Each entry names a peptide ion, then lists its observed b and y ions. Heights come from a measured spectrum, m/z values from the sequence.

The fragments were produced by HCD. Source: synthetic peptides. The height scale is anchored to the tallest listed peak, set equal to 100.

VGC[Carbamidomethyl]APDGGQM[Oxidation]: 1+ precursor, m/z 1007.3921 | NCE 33
166.053	4	y1
294.112	6	y2
317.128	14	b3
351.133	3	y3
388.165	8	b4
408.155	10	y4
523.182	4	y5
600.245	4	b6
620.234	100	y6
657.266	3	b7
691.272	21	y7
714.288	4	b8
842.346	5	b9
908.324	2	y9

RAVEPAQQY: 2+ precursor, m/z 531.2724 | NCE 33
182.081	23	y1
228.632	2	b4++
277.158	17	b5++
310.140	10	y2
312.677	11	b6++
327.214	10	b3
376.706	5	b7++
440.735	5	b8++
456.257	100	b4
553.309	7	b5
606.288	4	y5
624.346	89	b6
752.405	82	b7
880.464	16	b8

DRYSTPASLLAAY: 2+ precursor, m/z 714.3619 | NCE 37
182.081	49	y1
253.118	26	y2
272.135	3	b2
324.155	2	y3
360.669	6	b6++
396.188	7	b7++
435.199	1	b3
439.704	26	b8++
496.246	9	b9++
522.231	3	b4
552.788	2	b10++
623.278	25	b5
791.368	15	b7
878.400	66	b8
991.484	100	b9
1104.568	13	b10
1175.605	10	b11
1246.643	2	b12

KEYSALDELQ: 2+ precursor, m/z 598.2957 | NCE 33
147.076	100	y1
258.145	3	b2
260.160	17	y2
404.198	1	b7++
421.208	3	b3
508.240	1	b4
579.277	6	b5
692.361	9	b6
807.388	11	b7
936.431	17	b8
1049.515	9	b9
1067.489	1	y9

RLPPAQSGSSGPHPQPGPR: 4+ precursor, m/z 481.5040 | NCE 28
175.119	5	y1
184.126	11	b3++
232.653	16	b4++
268.171	12	b5++
270.192	47	b2
272.172	1	y2
326.182	4	y6++
332.200	9	b6++
367.245	28	b3
375.716	2	b7++
426.246	16	y4
471.749	11	y9++
515.265	18	y10++
535.335	68	b5
551.941	3	y17+++
558.781	27	y11++
587.292	57	y12++
630.808	100	y13++
651.357	30	y6
663.394	15	b6
694.837	7	y14++
885.469	4	y8

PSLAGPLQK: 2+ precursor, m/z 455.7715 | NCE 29
147.113	18	y1
185.092	53	b2
275.171	14	y2
298.176	20	b3
369.213	10	b4
388.255	2	y3
426.235	9	b5
485.308	19	y4
523.287	3	b6
542.330	56	y5
613.367	76	y6
636.372	6	b7
726.451	63	y7
764.430	2	b8
813.483	100	y8

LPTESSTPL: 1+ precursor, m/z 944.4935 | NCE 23
229.155	5	y2
330.202	2	y3
441.234	7	b4
528.266	12	b5
615.298	11	b6
633.309	3	y6
716.346	100	b7
734.357	1	y7
813.399	3	b8
831.409	5	y8

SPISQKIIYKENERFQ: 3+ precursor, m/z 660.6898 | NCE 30
147.076	14	y1
185.092	59	b2
294.145	4	y2
298.176	23	b3
377.727	4	b7++
385.208	11	b4
450.246	9	y3
475.738	20	y7++
513.267	5	b5
557.270	20	y8++
579.289	9	y4
579.848	4	b10++
613.812	11	y9++
641.362	11	b6
644.369	7	b11++
670.354	16	y10++
693.331	30	y5
734.401	21	y11++
754.446	14	b7
798.431	14	y12++
822.374	54	y6
841.947	100	y13++
867.530	11	b8
898.489	45	y14++
917.497	4	b15++
947.015	4	y15++
950.469	21	y7
1030.593	5	b9
1113.532	18	y8
1226.616	11	y9
1339.700	5	y10

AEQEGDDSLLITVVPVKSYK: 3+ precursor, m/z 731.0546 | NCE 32
147.113	6	y1
201.087	43	b2
310.176	3	y2
329.146	19	b3
361.216	10	y6++
397.208	11	y3
410.750	5	y7++
458.188	7	b4
510.808	9	y9++
525.303	11	y4
567.350	8	y10++
623.892	6	y11++
680.434	2	y12++
721.424	100	y6
723.950	5	y13++
781.464	5	y14++
820.493	37	y7
838.977	4	y15++
867.488	17	y16++
919.561	25	y8
932.009	11	y17++
945.380	8	b9
996.038	5	y18++
1020.609	68	y9
1058.464	4	b10
1133.693	35	y10
1246.777	11	y11
1359.861	1	y12

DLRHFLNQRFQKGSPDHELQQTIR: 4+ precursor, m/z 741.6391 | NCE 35
175.119	70	y1
229.118	4	b2
288.203	11	y2
385.219	16	b3
389.251	16	y3
391.719	2	b6++
448.741	4	b7++
512.780	40	y8++
517.309	33	y4
522.278	7	b4
576.641	4	b14+++
590.820	9	b9++
608.992	4	b15+++
618.820	11	y10++
645.368	88	y5
647.341	11	y16+++
662.336	4	y11++
664.355	5	b10++
669.347	7	b5
693.021	56	b17+++
728.384	11	b11++
736.035	67	b18+++
754.894	4	y13++
758.452	100	y6
773.730	16	b19+++
782.431	5	b6
792.431	7	b12++
816.416	9	b20+++
820.942	4	b13++
860.446	4	y21+++
864.458	9	b14++
887.495	56	y7
896.474	5	b7
912.984	12	b15++
970.498	30	b16++
1024.553	12	y8
1139.580	4	y9

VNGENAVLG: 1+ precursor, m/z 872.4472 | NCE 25
214.119	3	b2
271.140	3	b3
400.183	10	b4
473.272	3	y5
514.226	12	b5
585.263	81	b6
659.336	3	y7
684.331	100	b7
797.415	46	b8

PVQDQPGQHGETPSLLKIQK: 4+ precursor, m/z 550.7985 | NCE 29
147.113	27	y1
197.128	67	b2
258.679	3	y4++
275.171	17	y2
315.221	17	y5++
325.187	27	b3
371.763	7	y6++
388.255	27	y3
440.214	27	b4
450.930	20	y12+++
463.805	43	y8++
494.236	10	b9++
514.329	13	y9++
516.350	40	y4
544.974	50	y15+++
568.273	30	b5
587.268	17	b11++
587.660	7	y16+++
607.361	20	y11++
626.002	13	y17+++
629.434	47	y5
637.792	57	b12++
642.674	3	b18+++
668.688	43	y18+++
675.891	30	y12++
685.360	3	b19+++
701.711	20	y19+++
722.347	7	b7
729.834	30	b14++
742.519	17	y6
768.431	13	y14++
786.376	13	b15++
816.957	100	y15++
829.551	20	y7
842.918	7	b16++
850.405	3	b8
880.986	7	y16++
926.603	30	y8
938.500	27	y17++
1213.715	7	y11

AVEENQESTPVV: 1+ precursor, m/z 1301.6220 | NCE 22
314.207	2	y3
415.255	3	y4
543.241	2	b5
631.330	2	y6
671.299	12	b6
759.388	4	y7
800.342	34	b7
873.431	3	y8
887.374	17	b8
988.422	100	b9
1002.474	2	y9
1085.475	2	b10
1131.516	3	y10
1184.543	26	b11

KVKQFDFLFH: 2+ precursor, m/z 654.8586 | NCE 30
156.077	100	y1
228.171	9	b2
303.145	31	y2
356.266	5	b3
416.229	5	y3
447.248	2	b7++
484.324	3	b4
503.790	1	b8++
541.277	27	y8++
563.298	11	y4
590.811	5	y9++
631.393	2	b5
678.325	5	y5
746.420	7	b6
825.393	12	y6
893.488	5	b7
953.452	10	y7
1006.572	14	b8
1081.547	15	y8
1153.641	25	b9
1180.615	5	y9